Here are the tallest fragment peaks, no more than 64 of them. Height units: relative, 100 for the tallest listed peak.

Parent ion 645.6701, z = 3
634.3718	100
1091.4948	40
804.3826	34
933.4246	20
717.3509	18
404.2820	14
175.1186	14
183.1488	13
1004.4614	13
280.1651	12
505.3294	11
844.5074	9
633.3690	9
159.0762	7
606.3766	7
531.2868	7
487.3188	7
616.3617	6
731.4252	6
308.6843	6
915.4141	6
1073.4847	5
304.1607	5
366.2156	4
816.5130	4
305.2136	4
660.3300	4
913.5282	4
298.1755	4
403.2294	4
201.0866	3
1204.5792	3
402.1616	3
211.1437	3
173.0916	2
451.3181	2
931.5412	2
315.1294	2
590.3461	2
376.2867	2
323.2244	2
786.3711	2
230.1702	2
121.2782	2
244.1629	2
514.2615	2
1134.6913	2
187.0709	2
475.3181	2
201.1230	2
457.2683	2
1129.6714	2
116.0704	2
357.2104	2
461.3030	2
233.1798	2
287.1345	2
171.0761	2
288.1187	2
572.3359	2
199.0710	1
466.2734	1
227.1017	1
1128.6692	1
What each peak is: 634.3718 b3 | 1091.4948 y10 | 804.3826 y7 | 933.4246 y8 | 717.3509 y6 | 404.2820 b1 | 175.1186 y1 | 183.1488 int. PI-CO | 1004.4614 y9 | 280.1651 int. PIS-H2O | 505.3294 b2 | 844.5074 b5 | 159.0762 int. SA | 606.3766 a3 | 531.2868 y4 | 487.3188 b2-H2O | 616.3617 b3-H2O | 731.4252 b4 | 915.4141 y8-H2O | 1073.4847 y10-H2O | 304.1607 y2 | 816.5130 a5 | 305.2136 whole tag | 660.3300 y5 | 913.5282 b6-H2O | 298.1755 int. PIS | 403.2294 y3 | 201.0866 int. AE | 1204.5792 y11 | 402.1616 int. SGEQ | 211.1437 int. PI | 173.0916 int. AE-CO | 931.5412 b6 | 315.1294 int. GEQ | 376.2867 a1 | 786.3711 y7-H2O | 514.2615 y4-NH3 | 187.0709 int. GE | 201.1230 int. IS | 287.1345 y2-NH3 | 288.1187 int. SAE | 227.1017 int. EP
Hits: {"[+304.2071]-VTEPISAESGEQVER": "99%"}
PTMs: a TMTpro tag on the N-terminus
Molecular formula: C75[13C]7H136N20[15N]2O31
Calculated mass: 1933.9917 Da
Error: -1.7 ppm
From protein: Apolipoprotein L1 (APOL1, O14791)
Residues the ladder does not order: none

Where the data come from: The sample originates from Homo sapiens. Digestion protease: trypsin. The spectra come from Orbitrap Exploris 480, and fragmentation was by HCD.